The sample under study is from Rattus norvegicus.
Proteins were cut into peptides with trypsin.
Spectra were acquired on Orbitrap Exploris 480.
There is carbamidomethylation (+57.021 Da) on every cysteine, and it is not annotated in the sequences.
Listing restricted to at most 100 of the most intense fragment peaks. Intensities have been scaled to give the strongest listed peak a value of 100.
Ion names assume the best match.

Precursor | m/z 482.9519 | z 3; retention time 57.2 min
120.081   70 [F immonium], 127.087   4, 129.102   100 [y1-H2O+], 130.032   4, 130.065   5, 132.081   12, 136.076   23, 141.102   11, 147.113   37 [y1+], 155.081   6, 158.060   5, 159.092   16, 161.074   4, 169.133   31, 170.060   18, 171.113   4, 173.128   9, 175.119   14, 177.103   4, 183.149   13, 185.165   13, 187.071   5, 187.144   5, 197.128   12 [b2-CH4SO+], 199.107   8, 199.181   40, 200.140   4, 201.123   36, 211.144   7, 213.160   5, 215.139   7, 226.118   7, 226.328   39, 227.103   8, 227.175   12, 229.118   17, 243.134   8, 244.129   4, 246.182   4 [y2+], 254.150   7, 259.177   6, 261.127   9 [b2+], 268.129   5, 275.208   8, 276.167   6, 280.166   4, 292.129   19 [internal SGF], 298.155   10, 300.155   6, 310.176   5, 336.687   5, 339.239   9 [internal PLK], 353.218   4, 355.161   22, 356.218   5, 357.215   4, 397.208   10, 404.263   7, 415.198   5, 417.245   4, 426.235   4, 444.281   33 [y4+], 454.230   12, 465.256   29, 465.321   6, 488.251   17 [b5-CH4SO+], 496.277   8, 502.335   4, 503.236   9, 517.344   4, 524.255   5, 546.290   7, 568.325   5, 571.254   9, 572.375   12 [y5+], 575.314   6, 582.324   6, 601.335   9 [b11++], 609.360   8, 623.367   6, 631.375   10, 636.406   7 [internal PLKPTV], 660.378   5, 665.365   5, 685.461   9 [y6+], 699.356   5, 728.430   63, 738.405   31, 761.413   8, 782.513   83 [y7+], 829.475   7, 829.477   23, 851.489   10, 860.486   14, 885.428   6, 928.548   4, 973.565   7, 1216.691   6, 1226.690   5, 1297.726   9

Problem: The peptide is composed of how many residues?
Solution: 13 residues in total.

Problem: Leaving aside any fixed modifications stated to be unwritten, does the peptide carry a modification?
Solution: Reportable modification: yes; oxidation on M1.

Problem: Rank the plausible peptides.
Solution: M(ox)LSGFIPLKPTVK
Est. probability: 99%
Close rivals: n/a
Likely co-fragmented peptide: WKPVGMADLVTPEQVKK (4+, m/z 482.27): y2+ 275.208, y4+ 502.335, b5+ 568.325, y5+ 631.375, y6+ 728.430, y7+ 829.477, b8+ 885.428, y8+ 928.548